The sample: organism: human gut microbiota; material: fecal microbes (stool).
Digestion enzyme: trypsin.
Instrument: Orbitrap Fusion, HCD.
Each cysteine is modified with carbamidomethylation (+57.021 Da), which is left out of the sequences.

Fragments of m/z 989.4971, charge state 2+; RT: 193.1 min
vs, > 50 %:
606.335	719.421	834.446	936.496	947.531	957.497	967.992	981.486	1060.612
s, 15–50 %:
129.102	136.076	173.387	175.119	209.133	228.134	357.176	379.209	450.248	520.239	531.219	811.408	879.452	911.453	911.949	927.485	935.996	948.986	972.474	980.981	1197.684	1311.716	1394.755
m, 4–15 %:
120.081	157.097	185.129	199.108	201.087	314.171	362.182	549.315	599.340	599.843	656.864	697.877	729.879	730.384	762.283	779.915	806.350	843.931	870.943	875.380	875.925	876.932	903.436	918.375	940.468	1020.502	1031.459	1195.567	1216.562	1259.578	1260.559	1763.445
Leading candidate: [Carbamyl]-IAEYM[Oxidation]NHLIDIGVAGFR
Est. probability: 90%
Error: +0.9 ppm; Share of listed intensity explained: 69%; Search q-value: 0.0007; Measured neutral mass: 1976.980 Da; Residues whose order the peaks leave open: G15-F16
Peak labels: 719.421 = y7, 947.531 = y9, 957.497 = parent-CH4SO++, 834.446 = y8, 606.335 = y6, 981.486 = parent-NH3++ iso1, 1060.612 = y10, 357.176 = b3, 911.949 = y16++ iso1, 980.981 = parent-NH3++, 1197.684 = y11, 879.452 = y16-CH4SO++, 1311.716 = y12, 911.453 = y16++, 450.248 = y4, 811.408 = y14++, 175.119 = y1, 520.239 = b4, 228.134 = b2, 136.076 = Imm-Y, 379.209 = y3, 129.102 = a1, 1394.755 = y13-CH4SO, 697.877 = y13-CH4SO++, 157.097 = b1, 918.375 = b7, 120.081 = Imm-F, 599.843 = y11++ iso1, 599.340 = y11++, 730.384 = y13++ iso1, 1195.567 = b10-CH4SO, 201.087 = int(AE), 729.879 = y13++, 843.931 = y15-CH4SO++, 875.925 = y15++, 362.182 = y3-NH3, 1031.459 = b8, 1259.578 = b10, 549.315 = y5